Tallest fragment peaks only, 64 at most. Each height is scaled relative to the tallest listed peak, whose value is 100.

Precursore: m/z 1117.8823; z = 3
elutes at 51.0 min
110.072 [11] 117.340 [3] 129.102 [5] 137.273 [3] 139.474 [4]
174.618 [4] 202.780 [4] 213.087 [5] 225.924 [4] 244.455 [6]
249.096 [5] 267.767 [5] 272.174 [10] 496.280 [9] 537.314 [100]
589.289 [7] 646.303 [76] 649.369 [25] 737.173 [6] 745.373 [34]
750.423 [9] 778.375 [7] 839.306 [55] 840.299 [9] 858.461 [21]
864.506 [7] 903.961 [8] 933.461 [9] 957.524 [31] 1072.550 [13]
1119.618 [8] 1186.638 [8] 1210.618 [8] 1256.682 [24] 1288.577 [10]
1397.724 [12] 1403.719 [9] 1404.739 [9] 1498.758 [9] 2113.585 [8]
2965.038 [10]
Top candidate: PDTGPNTLHTYTLSPSEHFALDVIVGPDETK
Reliability: highly likely
Alternatives: -
Formula: C149H227N37O51; Calculated mass: 3350.6307 Da; Precursor mass error: -1.7 ppm; Explained intensity: 41%; Taxon: Homo sapiens; Neutral mass: 3350.625 Da; Order not fixed by the main ion series: P1-D2, T3-H9, T10-H18, A20-L21, P27-K31
Annotation: 589.289 = y(5) | 646.303 = y(6) | 745.373 = y(7) | 858.461 = y(8) | 957.524 = y(9) | 1072.550 = y(10) | 1256.682 = y(12) | 1403.719 = y(13) | 213.087 = b(2) | 933.461 = b(9) | 129.102 = y(1)-H2O | 778.375 = b(8)-H2O | 110.072 = Imm-H

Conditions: Sample: Homo sapiens. Fragmentation was done with HCD.